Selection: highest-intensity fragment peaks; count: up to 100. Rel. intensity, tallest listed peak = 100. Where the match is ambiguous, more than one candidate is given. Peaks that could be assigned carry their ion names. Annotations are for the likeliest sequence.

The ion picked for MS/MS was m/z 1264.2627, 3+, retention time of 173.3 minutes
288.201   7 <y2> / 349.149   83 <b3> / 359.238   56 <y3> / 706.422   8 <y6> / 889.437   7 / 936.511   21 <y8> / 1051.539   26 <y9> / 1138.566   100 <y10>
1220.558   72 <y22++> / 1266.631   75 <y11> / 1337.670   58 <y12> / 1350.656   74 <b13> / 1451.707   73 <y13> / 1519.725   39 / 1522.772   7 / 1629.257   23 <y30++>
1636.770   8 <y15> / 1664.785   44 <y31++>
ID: GQYIAGYSEGKPVPGYLEEDNANAQSDTETFVALR picked at isotope +1, 0.90
Intensity explained: 93%; Order taken from the database: G1-Y3, G6-V13, P14-D20, N21-A22, T28-E29, T30-V32, L34-R35

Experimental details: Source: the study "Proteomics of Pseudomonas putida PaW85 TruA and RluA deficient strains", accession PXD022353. Sample from Pseudomonas putida KT2440. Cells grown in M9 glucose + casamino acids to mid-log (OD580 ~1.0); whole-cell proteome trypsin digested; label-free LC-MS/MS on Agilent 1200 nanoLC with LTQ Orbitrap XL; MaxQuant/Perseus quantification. Recorded for this sample: strain: PaW85 (KT2440 isogenic); material: whole cells; genotype: wild type; medium: M9 glucose + casamino acids; time: mid-log phase. The digest was prepared with trypsin. The spectra were recorded on LTQ Orbitrap XL.